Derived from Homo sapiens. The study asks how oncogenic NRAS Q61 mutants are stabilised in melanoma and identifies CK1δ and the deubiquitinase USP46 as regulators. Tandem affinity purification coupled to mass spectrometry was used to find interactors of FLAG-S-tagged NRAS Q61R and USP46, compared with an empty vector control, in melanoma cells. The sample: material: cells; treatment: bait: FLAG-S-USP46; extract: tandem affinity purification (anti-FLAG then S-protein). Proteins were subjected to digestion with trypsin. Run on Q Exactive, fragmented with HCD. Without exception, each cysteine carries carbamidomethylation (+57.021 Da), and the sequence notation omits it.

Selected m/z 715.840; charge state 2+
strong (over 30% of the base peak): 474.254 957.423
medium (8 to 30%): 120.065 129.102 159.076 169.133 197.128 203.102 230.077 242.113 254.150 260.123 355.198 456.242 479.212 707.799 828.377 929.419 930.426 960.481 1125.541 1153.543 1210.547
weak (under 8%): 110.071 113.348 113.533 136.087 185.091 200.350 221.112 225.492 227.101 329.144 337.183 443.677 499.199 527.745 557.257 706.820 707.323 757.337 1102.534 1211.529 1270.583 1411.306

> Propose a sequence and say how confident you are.
LREDENAEPVGTT
P(correct): 0.99

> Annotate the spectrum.
120.07 = y1; 159.08 = int(GT); 169.13 = int(PV-CO); 197.13 = int(PV); 203.10 = y2-H2O; 221.11 = y2; 227.10 = int(EP); 254.15 = int(PVG); 260.12 = y3-H2O; 355.20 = int(PVGT); 456.24 = y5-H2O; 474.25 = y5; 479.21 = b8++; 527.75 = b9++; 706.82 = precursor-H2O++; 707.32 = precursor-NH3++; 757.34 = b6; 828.38 = b7; 957.42 = b8; 1125.54 = a10; 1153.54 = b10; 1210.55 = b11